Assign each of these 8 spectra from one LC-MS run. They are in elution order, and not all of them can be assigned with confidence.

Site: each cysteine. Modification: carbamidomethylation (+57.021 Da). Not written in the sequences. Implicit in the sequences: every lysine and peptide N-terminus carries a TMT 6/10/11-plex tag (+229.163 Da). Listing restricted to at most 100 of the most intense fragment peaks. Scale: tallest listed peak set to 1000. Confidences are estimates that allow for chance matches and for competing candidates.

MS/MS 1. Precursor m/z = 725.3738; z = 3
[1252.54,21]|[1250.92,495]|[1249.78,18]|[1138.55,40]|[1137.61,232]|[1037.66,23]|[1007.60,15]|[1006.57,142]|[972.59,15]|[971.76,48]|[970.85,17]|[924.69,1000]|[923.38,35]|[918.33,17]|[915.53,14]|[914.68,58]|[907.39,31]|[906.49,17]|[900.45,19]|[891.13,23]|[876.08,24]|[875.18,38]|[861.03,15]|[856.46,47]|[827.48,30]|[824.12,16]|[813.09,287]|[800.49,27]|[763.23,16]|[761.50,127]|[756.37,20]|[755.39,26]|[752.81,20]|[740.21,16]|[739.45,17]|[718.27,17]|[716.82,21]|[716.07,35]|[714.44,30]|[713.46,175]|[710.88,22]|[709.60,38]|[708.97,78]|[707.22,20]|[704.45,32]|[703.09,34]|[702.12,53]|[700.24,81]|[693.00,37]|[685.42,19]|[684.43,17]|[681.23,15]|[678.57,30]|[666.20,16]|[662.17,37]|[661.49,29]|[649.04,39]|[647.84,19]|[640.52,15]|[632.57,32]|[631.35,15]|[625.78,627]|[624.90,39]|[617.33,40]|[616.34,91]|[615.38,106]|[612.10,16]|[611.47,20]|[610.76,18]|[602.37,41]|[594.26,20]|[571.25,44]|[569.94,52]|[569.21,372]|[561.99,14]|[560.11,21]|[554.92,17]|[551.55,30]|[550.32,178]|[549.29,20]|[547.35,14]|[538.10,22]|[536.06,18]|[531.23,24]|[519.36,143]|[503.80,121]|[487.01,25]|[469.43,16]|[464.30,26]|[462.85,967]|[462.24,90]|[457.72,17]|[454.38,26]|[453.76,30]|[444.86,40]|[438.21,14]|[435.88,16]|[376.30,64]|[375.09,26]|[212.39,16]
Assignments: y1 at 376.30 | y3 at 550.32 | y4 at 713.46 | y5 at 827.48 | y6 at 924.69 | y6(2+) at 462.85 | y7 at 1037.66 | y7(2+) at 519.36 | b3 at 602.37 | b7 at 1006.57 | b7(2+) at 503.80 | b8 at 1137.61 | b8(2+) at 569.21 | b9 at 1250.92 | b9(2+) at 625.78 | b12(2+) at 813.09 | b13(2+) at 856.46 | b5-18 at 800.49 | y4 isotope at 714.44 | b7 isotope at 1007.60 | b8 isotope at 1138.55
Proposed peptides:
- VCITN[Deamidated]GMMIPNYSSK | 95%
Taxon: Paratrimastix pyriformis
Residues the ladder does not order: V1-I3, T4-M7

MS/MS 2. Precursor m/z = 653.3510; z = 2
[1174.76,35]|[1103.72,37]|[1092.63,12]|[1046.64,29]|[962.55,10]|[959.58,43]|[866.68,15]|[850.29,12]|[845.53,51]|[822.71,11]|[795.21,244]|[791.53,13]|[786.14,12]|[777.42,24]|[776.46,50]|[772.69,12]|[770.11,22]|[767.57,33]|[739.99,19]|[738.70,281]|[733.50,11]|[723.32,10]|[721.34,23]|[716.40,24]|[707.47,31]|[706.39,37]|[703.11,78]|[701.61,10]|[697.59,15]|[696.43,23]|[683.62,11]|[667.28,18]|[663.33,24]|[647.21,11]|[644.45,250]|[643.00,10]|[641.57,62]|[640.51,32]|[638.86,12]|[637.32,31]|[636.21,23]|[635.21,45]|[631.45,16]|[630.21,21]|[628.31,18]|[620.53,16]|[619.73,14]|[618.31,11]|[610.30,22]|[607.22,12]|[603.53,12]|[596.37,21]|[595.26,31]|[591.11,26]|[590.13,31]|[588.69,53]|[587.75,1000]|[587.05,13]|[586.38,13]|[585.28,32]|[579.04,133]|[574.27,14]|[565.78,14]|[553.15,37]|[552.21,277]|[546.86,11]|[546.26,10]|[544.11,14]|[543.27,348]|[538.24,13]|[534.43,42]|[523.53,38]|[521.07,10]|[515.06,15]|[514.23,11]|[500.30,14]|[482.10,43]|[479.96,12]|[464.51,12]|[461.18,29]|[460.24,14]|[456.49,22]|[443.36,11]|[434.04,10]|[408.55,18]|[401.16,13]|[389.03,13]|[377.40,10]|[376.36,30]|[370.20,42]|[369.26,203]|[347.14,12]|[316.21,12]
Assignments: y5 at 461.18 | y7 at 721.34 | b2 at 456.49 | b3 at 585.28 | b4 at 716.40 | b5 at 845.53 | b6 at 959.58 | b7 at 1046.64 | b8 at 1103.72 | b9 at 1174.76 | precursor-18(2+) at 644.45 | b3 isotope at 586.38
Proposed peptides:
- LIEMENSGAL | 90%
Taxon: Paratrimastix pyriformis
Specificity: one end was not made by the enzyme
Residues the ladder does not order: L1-I2

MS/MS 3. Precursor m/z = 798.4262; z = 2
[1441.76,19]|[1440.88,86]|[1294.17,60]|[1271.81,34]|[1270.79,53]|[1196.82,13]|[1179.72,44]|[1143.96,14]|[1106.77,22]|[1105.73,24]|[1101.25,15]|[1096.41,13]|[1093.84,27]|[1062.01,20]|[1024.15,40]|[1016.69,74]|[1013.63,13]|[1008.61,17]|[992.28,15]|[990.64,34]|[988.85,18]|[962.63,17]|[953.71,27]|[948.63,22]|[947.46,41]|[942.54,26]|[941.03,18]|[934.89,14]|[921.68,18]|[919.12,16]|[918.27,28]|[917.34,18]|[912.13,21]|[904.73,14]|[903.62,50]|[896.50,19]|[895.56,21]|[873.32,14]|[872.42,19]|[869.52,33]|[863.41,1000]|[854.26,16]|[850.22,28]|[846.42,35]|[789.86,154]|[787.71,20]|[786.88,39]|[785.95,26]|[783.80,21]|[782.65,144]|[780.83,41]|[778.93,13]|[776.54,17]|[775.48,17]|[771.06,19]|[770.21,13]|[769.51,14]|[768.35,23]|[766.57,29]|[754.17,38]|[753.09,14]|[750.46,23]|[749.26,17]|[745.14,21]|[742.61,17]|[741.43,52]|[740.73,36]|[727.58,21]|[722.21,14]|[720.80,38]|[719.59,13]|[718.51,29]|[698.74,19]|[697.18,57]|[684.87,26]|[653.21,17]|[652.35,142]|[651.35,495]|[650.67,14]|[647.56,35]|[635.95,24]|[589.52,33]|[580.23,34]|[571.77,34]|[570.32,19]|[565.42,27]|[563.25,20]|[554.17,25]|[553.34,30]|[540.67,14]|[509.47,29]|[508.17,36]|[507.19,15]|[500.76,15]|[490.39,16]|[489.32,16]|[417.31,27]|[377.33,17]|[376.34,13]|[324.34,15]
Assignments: y3 at 417.31 | y4 at 580.23 | y6 at 750.46 | b3 at 589.52 | b4 at 718.51 | b6 at 903.62 | b7 at 1016.69 | b8 at 1179.72 | b10 at 1440.88 | b4 isotope at 719.59 | b6 isotope at 904.73 | b10 isotope at 1441.76
Proposed peptides:
- FLVEQGIYNFH | 90%
Specificity: one end was not made by the enzyme
Residues the ladder does not order: F1-V3, N9-F10

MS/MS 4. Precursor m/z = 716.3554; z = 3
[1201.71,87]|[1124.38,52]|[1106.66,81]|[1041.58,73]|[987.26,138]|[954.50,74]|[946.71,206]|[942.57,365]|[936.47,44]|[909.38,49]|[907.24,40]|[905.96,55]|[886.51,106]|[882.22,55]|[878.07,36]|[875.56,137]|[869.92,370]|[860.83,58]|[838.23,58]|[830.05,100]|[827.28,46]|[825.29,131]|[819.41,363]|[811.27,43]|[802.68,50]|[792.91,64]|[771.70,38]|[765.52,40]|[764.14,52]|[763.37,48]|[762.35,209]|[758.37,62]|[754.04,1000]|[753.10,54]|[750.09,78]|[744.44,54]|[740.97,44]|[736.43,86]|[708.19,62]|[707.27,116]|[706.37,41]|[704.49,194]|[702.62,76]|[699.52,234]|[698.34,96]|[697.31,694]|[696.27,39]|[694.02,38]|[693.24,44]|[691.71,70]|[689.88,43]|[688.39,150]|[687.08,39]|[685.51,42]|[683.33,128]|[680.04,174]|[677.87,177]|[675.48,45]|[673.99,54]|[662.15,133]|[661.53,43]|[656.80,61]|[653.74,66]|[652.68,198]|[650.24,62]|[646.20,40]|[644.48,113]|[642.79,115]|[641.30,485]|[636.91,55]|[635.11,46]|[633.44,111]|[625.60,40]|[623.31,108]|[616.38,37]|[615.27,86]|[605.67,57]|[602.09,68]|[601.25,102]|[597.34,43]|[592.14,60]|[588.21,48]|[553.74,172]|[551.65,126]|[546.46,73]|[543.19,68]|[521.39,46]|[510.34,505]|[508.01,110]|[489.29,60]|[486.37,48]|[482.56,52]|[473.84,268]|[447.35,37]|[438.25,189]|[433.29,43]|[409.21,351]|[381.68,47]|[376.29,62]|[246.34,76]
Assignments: y3 at 409.21 | y4 at 510.34 | y5 at 641.30 | y7 at 825.29 | y8 at 954.50 | y9 at 1041.58 | y9(2+) at 521.39 | y10 at 1201.71 | y10(2+) at 601.25 | y11(2+) at 636.91 | b4 at 486.37 | b5 at 633.44 | b6 at 762.35 | b7 at 875.56 | b8 at 946.71 | b9 at 1106.66 | b9(2+) at 553.74 | b11(2+) at 662.15 | b12(2+) at 697.31 | b13(2+) at 754.04 | b14(2+) at 819.41 | b15(2+) at 869.92 | b17(2+) at 987.26 | y5-18 at 623.31 | y6-18 at 736.43 | y8-18 at 936.47 | y16-18(2+) at 886.51 | b5-18 at 615.27 | b12-18(2+) at 688.39 | b16-18(2+) at 942.57 | b5-18 isotope at 616.38 | b6 isotope at 763.37
Proposed peptides:
- GAGAFELACSEALMTYAR | 99%
Taxon: Paratrimastix pyriformis
Specificity: one end was not made by the enzyme
Residues the ladder does not order: G1-A4, Y16-A17

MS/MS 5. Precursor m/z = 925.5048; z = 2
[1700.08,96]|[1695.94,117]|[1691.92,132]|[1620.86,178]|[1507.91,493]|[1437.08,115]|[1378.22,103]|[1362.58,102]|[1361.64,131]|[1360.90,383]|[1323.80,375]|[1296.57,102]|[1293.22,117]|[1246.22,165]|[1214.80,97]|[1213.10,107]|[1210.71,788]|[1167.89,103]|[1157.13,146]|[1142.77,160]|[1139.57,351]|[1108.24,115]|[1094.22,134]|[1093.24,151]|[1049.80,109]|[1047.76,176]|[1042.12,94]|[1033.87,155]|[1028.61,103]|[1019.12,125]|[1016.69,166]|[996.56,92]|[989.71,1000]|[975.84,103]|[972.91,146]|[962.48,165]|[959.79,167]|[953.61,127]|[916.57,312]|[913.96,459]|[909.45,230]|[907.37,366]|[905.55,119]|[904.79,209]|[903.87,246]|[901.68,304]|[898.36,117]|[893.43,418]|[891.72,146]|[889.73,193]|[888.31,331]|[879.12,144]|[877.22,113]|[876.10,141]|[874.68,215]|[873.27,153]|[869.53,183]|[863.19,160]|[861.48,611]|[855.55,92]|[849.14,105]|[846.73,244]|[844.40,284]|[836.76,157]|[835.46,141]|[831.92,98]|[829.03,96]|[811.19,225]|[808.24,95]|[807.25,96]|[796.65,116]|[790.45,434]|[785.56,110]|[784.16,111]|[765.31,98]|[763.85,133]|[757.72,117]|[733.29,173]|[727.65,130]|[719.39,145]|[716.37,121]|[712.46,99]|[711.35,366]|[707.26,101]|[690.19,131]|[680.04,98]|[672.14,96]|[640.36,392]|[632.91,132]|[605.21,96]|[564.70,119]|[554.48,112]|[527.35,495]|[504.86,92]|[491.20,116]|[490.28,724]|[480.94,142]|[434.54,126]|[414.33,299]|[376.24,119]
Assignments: y4 at 490.28 | y5 at 605.21 | y7 at 733.29 | y8 at 861.48 | y10 at 1139.57 | y11 at 1210.71 | y12 at 1323.80 | b2 at 414.33 | b3 at 527.35 | b4 at 640.36 | b5 at 711.35 | b6 at 874.68 | b7 at 989.71 | b11 at 1360.90 | y7-17 at 716.37 | a6 at 846.73 | y14 or b12 at 1507.91 | precursor-18(2+) at 916.57 | y4 isotope at 491.20 | b5 isotope at 712.46
Proposed peptides:
- IALLAYDQGADFAPR | 99%
Taxon: Paratrimastix pyriformis
Specificity: one end was not made by the enzyme
Residues the ladder does not order: I1-A2, G9-A10, F12-R15

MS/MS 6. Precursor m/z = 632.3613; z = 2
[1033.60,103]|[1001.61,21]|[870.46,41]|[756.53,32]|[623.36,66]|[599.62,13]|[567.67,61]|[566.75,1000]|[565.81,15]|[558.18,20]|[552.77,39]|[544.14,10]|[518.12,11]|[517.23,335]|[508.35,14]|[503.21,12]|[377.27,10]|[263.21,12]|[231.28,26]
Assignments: y2 at 231.28 | b5 at 756.53 | b6 at 870.46 | b7 at 1033.60 | precursor-18(2+) at 623.36
Proposed peptides:
- INDAINYVL | 90%
Taxon: Paratrimastix pyriformis
Specificity: one end was not made by the enzyme
Residues the ladder does not order: I1-I5, V8-L9

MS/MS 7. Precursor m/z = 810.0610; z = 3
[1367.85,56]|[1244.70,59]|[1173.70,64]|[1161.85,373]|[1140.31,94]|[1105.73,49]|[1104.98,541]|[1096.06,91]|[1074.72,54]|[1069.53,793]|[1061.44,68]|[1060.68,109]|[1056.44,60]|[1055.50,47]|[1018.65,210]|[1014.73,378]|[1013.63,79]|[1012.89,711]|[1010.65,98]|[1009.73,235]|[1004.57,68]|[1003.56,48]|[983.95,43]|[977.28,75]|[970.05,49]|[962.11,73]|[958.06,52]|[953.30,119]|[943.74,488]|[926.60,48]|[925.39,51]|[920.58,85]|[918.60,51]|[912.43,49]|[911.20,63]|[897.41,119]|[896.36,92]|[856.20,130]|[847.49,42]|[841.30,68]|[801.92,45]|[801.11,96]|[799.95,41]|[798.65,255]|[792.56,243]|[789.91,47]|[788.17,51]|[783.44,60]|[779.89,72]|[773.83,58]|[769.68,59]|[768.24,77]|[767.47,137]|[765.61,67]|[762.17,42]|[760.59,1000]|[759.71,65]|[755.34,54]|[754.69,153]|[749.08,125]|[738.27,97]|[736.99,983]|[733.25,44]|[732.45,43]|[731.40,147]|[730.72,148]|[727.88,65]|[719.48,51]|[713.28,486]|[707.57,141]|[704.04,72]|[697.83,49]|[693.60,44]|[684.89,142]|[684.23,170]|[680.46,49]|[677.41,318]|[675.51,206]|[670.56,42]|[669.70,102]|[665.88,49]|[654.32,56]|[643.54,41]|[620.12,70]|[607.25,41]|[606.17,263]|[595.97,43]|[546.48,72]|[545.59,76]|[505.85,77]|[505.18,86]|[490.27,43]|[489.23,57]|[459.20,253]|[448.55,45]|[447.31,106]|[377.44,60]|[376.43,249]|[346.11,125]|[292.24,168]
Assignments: y3 at 292.24 | b4 at 654.32 | b5 at 767.47 | b6 at 896.36 | b7 at 1009.73 | b10 at 1367.85 | b10(2+) at 684.23 | b11(2+) at 727.88 | b13(2+) at 856.20 | b16(2+) at 1012.89 | b18(2+) at 1104.98 | b19(2+) at 1140.31 | b3-18 at 489.23 | b10-18(2+) at 675.51 | b7 isotope at 1010.65
Proposed peptides:
- GYGFIELNDESQQQNAIAAM | 85%
Taxon: Paratrimastix pyriformis
Specificity: one end was not made by the enzyme
Residues the ladder does not order: G1-F4, N8-E10, Q14-A16

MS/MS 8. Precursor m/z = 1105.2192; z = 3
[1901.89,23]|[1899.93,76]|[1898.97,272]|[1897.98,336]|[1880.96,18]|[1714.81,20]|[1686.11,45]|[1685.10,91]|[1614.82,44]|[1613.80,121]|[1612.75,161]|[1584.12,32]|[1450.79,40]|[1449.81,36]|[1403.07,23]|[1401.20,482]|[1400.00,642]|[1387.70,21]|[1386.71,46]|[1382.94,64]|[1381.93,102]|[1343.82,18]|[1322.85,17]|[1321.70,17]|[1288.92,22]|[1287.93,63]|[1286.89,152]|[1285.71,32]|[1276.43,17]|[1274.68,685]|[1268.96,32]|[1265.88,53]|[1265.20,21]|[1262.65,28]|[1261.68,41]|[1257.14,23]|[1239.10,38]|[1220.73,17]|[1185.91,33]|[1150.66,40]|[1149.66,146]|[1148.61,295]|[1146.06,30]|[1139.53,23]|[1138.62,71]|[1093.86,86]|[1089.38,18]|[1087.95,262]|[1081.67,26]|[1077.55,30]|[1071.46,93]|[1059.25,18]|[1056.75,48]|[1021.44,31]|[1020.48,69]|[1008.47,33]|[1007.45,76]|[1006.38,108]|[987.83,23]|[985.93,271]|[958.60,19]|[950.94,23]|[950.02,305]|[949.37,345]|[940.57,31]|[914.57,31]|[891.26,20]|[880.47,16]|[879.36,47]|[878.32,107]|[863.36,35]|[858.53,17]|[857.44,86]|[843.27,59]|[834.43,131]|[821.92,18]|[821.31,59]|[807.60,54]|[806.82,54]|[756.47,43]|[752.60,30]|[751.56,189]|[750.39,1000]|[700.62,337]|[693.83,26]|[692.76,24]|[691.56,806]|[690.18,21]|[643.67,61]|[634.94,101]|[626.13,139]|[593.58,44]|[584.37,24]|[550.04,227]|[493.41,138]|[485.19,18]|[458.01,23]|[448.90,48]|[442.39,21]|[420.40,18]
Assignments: y4 at 493.41 | y6 at 750.39 | y8 at 878.32 | b2 at 442.39 | b4 at 643.67 | b5 at 756.47 | b7 at 914.57 | b8 at 985.93 | b9(2+) at 550.04 | b10 at 1185.91 | b11 at 1286.89 | b12 at 1400.00 | b12(2+) at 700.62 | b14 at 1584.12 | b15 at 1685.10 | b15(2+) at 843.27 | b11-18 at 1268.96 | b12-18 at 1381.93 | b15-18(2+) at 834.43 | b19-18(2+) at 1071.46 | y6 isotope at 751.56 | y8 isotope at 879.36 | b11 isotope at 1287.93 | b15 isotope at 1686.11
Proposed peptides:
- VISNLTGAISTLPSTPETFM[Oxidation]EGAPCCSAR picked at isotope +1 | 70%
- VISNLTGAISTLP[Oxidation]STPETFMEGAPCCSAR picked at isotope +1 | 15%
Taxon: Paratrimastix pyriformis

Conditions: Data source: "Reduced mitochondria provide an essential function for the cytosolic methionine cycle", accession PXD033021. The origin of the sample is Paratrimastix pyriformis. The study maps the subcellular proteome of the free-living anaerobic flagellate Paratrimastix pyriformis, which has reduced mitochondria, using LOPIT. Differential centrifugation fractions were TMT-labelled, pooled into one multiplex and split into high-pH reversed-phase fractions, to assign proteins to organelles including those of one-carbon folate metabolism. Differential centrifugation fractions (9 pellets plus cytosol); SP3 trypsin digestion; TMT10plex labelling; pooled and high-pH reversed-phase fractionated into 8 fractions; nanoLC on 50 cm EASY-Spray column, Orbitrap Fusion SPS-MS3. Recorded for this sample: material: cells; tmt channels: differential centrifugation subcellular fractions (LOPIT). The proteins had been digested by trypsin. Instrument: Orbitrap Fusion; fragmentation: CID. MS2 resolution: low (0.5 m/z tolerance).